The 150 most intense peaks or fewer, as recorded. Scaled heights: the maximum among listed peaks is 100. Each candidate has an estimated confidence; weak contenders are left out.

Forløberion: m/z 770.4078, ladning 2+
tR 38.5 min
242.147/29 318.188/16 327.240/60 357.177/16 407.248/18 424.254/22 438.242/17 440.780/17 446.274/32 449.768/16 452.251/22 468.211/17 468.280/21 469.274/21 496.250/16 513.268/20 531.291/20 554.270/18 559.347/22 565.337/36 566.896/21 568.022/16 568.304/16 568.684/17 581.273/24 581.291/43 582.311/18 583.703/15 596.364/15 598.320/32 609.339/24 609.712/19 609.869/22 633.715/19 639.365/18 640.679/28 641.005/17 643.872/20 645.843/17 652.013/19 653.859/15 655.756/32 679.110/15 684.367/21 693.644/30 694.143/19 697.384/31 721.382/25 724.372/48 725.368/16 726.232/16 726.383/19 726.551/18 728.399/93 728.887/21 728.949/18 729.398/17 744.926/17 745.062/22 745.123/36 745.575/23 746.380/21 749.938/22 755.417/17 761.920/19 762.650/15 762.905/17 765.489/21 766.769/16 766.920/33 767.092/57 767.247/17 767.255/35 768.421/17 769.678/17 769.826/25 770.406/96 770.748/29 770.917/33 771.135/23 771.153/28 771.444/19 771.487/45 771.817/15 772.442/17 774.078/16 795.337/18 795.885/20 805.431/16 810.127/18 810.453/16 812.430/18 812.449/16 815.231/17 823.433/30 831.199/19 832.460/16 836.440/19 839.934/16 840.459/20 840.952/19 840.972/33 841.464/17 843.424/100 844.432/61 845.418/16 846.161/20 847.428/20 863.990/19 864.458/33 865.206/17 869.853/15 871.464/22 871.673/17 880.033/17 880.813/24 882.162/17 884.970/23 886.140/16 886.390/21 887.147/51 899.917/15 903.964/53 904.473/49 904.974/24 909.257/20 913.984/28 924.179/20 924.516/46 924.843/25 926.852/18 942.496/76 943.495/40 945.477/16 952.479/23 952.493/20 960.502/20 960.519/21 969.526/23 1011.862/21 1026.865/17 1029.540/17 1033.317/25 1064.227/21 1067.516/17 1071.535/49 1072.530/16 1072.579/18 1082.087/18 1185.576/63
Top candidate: ALGLNEVDYKFGLT (prob. 99%)
Chemical formula: C71H110N16O22 | Monoisotopic mass: 1538.7981 Da | Mass error: +1.9 ppm | Intensity explained: 24% | Backbone bonds with an ion: 7 of 13 | Taxon: Mus musculus | Measured neutral mass: 1538.801 Da | Stretches of unproven order: A1-G3, K10-T14
Peaks accounted for: 242.147 -> b_3, 357.177 -> LNE internal, 446.274 -> KFGL internal, 452.251 -> b_5-NH3, 469.274 -> b_5, 565.337 -> y_5, 581.291 -> b_6-NH3, 598.320 -> b_6, 697.384 -> b_7, 726.383 -> y_13-NH3++, 728.399 -> y_6, 729.398 -> y_6 isotope, 770.406 -> prec++, 812.430 -> b_8, 843.424 -> y_7, 844.432 -> y_7 isotope, 942.496 -> y_8, 943.495 -> y_8 isotope, 1071.535 -> y_9, 1072.530 -> y_9 isotope, 1185.576 -> y_10

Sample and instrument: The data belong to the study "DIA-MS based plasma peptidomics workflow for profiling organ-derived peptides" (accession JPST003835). The sample derives from Mus musculus. Sample details: material: kidney; extract: endogenous peptide extract. Peptides analyzed as is, no protease digest. Acquisition instrument: timsTOF HT.